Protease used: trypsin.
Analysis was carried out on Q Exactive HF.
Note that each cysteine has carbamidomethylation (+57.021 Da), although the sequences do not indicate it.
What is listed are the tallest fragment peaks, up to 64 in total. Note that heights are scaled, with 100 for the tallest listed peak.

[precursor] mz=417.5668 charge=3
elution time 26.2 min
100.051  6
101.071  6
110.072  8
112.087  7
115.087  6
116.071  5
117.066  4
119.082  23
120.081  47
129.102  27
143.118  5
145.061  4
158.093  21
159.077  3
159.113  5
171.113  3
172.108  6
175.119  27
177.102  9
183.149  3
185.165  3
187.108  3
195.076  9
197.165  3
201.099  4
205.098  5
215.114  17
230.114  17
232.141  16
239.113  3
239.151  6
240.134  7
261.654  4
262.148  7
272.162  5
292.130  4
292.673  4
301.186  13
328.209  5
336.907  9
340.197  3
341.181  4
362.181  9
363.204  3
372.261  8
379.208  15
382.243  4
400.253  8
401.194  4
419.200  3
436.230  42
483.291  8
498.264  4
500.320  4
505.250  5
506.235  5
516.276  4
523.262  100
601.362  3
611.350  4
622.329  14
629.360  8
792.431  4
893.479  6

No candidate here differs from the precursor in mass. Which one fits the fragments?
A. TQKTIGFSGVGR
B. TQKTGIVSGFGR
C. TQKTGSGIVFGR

Answer: B
b and y ions matched in the spectrum: 7 for A, 11 for B and 7 for C.

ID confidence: secure
What each peak is: y5 = 523.262, imm. F = 120.081, y4 = 436.230, y1 = 175.119, y1-NH3 = 158.093, b2 = 230.114, y2-NH3 = 215.114, y2 = 232.141, y3 = 379.208, y6 = 622.329, y3-NH3 = 362.181, GF-CO internal = 177.102, b6 = 629.360, KTGI internal = 400.253, imm. R-NH3 = 112.087, imm. Q = 101.071, y9 = 893.479, GI-CO internal = 143.118, VS-CO internal = 159.113, y5-NH3 = 506.235, y5-H2O = 505.250, GF internal = 205.098, TGI internal = 272.162, b3-NH3 = 341.181, SGF internal = 292.130, b5 = 516.276, y8 = 792.431, b6-H2O = 611.350, SG-CO internal = 117.066, b5-H2O = 498.264, SG internal = 145.061, TG internal = 159.077, b3-H2O = 340.197, y4-NH3 = 419.200, a6 = 601.362, VS internal = 187.108, GI internal = 171.113